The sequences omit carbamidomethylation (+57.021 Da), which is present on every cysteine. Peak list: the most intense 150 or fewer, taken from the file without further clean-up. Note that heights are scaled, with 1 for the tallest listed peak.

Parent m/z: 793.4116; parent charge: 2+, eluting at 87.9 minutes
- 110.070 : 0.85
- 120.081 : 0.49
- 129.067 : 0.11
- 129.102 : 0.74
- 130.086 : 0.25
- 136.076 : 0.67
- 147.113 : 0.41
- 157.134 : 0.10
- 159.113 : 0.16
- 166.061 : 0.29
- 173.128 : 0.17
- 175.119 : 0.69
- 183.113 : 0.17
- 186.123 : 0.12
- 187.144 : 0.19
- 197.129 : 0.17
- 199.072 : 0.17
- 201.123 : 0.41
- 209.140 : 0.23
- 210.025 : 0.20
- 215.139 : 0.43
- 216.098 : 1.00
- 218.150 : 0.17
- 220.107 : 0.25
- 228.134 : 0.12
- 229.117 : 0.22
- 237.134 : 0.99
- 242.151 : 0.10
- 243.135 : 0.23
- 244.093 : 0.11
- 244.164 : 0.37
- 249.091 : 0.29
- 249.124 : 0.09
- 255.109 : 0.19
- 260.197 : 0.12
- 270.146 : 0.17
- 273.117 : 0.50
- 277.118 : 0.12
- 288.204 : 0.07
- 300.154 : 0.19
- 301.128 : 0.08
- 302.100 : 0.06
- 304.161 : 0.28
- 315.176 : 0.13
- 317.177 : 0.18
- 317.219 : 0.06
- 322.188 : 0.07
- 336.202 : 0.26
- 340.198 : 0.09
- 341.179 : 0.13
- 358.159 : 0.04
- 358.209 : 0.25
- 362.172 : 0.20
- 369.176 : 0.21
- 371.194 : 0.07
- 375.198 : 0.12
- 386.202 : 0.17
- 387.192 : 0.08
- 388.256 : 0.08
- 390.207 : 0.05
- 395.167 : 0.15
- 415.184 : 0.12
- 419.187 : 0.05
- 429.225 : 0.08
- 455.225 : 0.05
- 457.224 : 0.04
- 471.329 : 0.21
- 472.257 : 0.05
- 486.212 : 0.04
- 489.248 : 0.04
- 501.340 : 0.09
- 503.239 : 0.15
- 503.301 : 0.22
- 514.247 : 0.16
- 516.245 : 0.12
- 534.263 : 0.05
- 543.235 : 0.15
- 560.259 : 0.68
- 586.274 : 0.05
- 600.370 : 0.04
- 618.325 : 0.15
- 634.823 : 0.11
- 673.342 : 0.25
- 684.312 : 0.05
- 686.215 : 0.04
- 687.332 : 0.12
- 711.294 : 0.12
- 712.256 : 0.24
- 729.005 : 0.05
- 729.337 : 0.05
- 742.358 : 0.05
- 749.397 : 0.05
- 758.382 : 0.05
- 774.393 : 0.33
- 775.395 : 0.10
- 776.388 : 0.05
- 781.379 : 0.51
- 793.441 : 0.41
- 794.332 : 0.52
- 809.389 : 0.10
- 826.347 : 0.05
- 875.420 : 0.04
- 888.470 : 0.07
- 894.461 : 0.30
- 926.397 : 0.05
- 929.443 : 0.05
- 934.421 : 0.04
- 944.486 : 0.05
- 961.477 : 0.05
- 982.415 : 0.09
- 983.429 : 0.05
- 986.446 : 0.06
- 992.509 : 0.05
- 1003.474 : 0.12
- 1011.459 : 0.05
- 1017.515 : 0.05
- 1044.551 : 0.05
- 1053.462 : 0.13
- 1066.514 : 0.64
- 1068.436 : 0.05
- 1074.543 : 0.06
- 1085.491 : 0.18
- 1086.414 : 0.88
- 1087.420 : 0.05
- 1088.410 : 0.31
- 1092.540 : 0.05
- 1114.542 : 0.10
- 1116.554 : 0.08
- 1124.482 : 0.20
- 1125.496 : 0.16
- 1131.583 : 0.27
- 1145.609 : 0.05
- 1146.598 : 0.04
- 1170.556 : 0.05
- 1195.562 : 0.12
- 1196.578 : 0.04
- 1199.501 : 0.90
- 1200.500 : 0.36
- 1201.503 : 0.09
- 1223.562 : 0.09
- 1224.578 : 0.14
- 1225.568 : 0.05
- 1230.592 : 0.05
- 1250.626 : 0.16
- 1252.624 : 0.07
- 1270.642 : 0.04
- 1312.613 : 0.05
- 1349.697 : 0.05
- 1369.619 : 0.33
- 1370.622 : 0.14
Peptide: VHVTQEDFELAVAK [99%]
Mods: none
Chemical formula: C71H112N18O23
Precursor mass error: -3.9 ppm
Matched intensity: 20%
Backbone bonds with an ion: 7 of 13
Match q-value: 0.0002
Precursor neutral mass: 1584.809 Da
Peaks accounted for: b2 (237.134), immonium H (110.070), y1-H2O (129.102), immonium F (120.081), y1 (147.113), y2-NH3 (201.123), b3 (336.202), y1-NH3 (130.086), a2 (209.140), b9 (1085.491), y2 (218.150), y11 (1250.626), internal AVA (242.151), y5 (501.340), y4 (388.256), y3 (317.219), y12 (1349.697)
Probable co-eluting peptide: ISSVNVNQTSSLTTEVDEPVKK [z=3] - y4 (471.329), y5 (600.370), y9 (1044.551), y10 (1145.609)

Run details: Taxon: Schistosoma mansoni. Experimental condition: material: male posterior third (back end); time: adult, 45 days after mouse infection; sex: male. Proteins were subjected to digestion with trypsin.